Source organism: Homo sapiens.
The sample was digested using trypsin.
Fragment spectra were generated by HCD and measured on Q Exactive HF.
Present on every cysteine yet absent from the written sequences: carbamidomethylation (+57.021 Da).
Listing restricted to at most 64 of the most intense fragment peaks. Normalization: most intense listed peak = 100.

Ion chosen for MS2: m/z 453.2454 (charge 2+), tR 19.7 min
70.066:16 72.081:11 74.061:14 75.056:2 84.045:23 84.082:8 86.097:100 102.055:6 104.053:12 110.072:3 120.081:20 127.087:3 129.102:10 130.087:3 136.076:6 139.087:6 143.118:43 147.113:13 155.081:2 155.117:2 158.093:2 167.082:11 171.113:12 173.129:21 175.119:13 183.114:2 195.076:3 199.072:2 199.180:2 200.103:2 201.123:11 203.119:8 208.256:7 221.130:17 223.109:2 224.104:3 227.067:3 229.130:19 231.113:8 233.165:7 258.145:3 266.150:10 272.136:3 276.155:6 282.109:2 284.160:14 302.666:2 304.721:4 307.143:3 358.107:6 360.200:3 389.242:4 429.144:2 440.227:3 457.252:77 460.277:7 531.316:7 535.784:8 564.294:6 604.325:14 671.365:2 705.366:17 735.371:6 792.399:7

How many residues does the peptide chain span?
8 residues in total.

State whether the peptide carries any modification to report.
No, nothing to report.

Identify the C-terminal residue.
Arginine, R.

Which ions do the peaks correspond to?
175.119 [y1], 360.200 [y3], 457.252 [y4], 229.130 [y4(2+)], 604.325 [y5], 302.666 [y5(2+)], 705.366 [y6], 792.399 [y7], 201.123 [b2], 158.093 [y1-17], 272.136 [y2-17], 440.227 [y4-17], 183.114 [b2-18], 284.160 [b3-18], 173.129 [a2], 70.066 [immonium P], 74.061 [immonium T], 86.097 [immonium L/I], 120.081 [immonium F]

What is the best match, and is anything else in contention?
#1 LSTFPANR (0.99)

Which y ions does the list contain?
y1, y3, y4, y5, y6 and y7.

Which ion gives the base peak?
At m/z 86.097: immonium L/I, corresponding to the immonium ion of leucine or isoleucine.

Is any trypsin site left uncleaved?
None.